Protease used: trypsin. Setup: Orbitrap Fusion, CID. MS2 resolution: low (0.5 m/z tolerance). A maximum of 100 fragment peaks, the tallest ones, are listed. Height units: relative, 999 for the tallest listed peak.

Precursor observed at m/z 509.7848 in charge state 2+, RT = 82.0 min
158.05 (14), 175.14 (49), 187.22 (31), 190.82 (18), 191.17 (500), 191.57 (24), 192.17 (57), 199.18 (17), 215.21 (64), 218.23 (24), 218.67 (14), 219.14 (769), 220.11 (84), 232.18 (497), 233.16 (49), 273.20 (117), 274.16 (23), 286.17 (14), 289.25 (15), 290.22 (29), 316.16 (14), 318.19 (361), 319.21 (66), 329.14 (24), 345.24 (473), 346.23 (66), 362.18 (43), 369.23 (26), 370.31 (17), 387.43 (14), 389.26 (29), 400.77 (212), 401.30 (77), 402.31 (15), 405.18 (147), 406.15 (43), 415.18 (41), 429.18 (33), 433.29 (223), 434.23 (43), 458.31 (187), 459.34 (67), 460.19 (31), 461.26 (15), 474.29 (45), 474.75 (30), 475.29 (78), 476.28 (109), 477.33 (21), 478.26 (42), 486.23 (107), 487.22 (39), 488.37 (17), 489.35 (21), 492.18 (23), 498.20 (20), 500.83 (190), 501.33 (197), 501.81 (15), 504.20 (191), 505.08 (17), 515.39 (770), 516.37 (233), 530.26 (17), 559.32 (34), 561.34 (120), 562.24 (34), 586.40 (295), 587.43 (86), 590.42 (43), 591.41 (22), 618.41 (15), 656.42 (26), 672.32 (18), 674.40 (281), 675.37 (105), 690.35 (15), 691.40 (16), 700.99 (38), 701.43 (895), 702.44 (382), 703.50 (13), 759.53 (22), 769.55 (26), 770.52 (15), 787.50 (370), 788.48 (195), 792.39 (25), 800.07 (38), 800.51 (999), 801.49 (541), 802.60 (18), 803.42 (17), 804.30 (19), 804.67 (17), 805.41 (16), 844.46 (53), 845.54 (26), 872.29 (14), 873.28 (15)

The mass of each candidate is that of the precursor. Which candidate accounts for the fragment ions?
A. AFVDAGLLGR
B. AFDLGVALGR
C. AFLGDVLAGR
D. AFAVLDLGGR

A. Matched fragment ions of the b and y series: 18 for A, 12 for B, 12 for C and 14 for D.

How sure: 0.99
Peaks accounted for: 175.14 is y1+; 191.17 is a2+; 215.21 is y2-NH3+; 219.14 is b2+; 232.18 is y2+; 290.22 is a3+; 318.19 is b3+; 345.24 is y3+; 400.77 is y8++; 405.18 is a4+; 415.18 is b4-H2O+; 433.29 is b4+; 434.23 is b4+ isotope; 458.31 is y4+; 459.34 is y4+ isotope; 474.29 is y9++; 476.28 is a5+; 486.23 is b5-H2O+; 487.22 is b5-H2O+ isotope; 500.83 is precursor-H2O++; 504.20 is b5+; 505.08 is b5+ isotope; 515.39 is y5+; 516.37 is y5+ isotope; 561.34 is b6+; 562.24 is b6+ isotope; 586.40 is y6+; 587.43 is y6+ isotope; 656.42 is b7-H2O+; 674.40 is b7+; 675.37 is b7+ isotope; 701.43 is y7+; 702.44 is y7+ isotope; 769.55 is b8-H2O+; 770.52 is b8-H2O+ isotope; 787.50 is b8+; 788.48 is b8+ isotope; 800.51 is y8+; 801.49 is y8+ isotope; 844.46 is b9+; 845.54 is b9+ isotope